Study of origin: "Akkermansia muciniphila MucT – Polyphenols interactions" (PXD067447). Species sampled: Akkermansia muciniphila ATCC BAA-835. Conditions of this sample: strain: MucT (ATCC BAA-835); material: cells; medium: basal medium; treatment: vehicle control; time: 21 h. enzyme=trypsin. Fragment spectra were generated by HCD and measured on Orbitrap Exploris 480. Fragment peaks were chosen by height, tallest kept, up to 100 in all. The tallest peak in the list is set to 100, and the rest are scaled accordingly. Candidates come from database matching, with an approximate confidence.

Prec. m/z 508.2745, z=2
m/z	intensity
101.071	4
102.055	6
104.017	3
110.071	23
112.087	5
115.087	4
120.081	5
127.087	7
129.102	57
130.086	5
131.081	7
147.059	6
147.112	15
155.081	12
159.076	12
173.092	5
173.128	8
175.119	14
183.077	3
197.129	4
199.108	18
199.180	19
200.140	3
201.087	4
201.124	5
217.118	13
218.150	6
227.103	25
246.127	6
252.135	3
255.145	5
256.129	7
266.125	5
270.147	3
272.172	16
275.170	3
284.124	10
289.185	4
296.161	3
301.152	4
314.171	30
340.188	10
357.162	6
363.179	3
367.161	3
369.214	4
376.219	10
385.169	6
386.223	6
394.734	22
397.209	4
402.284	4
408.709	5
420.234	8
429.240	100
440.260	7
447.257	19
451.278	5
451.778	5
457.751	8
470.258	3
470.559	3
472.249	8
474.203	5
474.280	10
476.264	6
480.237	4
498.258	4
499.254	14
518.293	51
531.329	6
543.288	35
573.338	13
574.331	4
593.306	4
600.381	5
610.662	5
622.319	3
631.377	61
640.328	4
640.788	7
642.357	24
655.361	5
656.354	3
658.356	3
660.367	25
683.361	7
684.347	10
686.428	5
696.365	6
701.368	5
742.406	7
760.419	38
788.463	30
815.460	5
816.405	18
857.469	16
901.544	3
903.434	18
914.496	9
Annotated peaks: 102.055 imm E | 129.102 y1-18 | 130.086 y1-17 | 131.081 a2 | 147.112 y1 | 159.076 b2 | 200.140 y2-18 | 201.124 y2-17 | 218.150 y2 | 256.129 b3 | 284.124 int. GPE | 289.185 y3 | 296.161 int. ELA-18 | 301.152 int. AASA | 314.171 int. ELA | 340.188 int. PEL | 367.161 b4-18 | 376.219 y4 | 385.169 b4 | 397.209 int. GPEL | 420.234 y9-18(2+) | 429.240 y9(2+) | 447.257 y5 | 457.751 y10(2+) | 470.258 a5 | 498.258 b5 | 518.293 y6 | 622.319 b7-18 | 631.377 y7 | 640.328 b7 | 742.406 y8-18 | 760.419 y8 | 857.469 y9 | 914.496 y10
Ranking: {"TGPELAASAAK": "secure"}
Modified residues: none
Elemental formula: C43H74N12O16
Calculated monoisotopic mass: 1014.5346 Da
Mass error: -0.1 ppm
Bonds covered: 10 of 10
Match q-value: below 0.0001
Species: Akkermansia muciniphila
Observed mass: 1014.534 Da
Stretches of unproven order: none